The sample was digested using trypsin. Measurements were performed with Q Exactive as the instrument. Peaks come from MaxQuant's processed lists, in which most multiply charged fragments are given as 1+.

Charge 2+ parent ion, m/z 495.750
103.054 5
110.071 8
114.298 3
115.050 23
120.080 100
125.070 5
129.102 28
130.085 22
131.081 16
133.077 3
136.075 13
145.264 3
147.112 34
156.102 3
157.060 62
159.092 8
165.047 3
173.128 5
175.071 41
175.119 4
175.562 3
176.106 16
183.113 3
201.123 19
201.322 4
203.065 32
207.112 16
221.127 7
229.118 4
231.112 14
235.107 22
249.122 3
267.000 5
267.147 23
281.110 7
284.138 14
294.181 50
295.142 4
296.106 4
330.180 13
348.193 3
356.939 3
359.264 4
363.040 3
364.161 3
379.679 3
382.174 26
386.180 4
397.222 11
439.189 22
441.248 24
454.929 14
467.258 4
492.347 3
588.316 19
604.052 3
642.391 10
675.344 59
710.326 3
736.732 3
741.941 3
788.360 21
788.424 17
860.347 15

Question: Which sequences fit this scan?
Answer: SDISFFFK
Confidence: 0.99

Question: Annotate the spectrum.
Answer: 120.080 = F immonium, 675.344 = y5, 294.181 = y2, 175.071 = a2, 147.112 = y1, 203.065 = b2, 129.102 = y1-H2O, 382.174 = internal SFF, 441.248 = y3, 267.147 = internal FF-CO, 130.085 = y1-NH3, 235.107 = internal SF, 588.316 = y4, 201.123 = internal IS, 788.424 = y6, 207.112 = internal SF-CO, 330.180 = internal ISF-H2O, 173.128 = internal IS-CO, 295.142 = internal FF, 229.118 = internal DI, 348.193 = internal ISF, 183.113 = internal IS-H2O, 364.161 = internal SFF-H2O

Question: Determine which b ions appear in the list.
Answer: b2.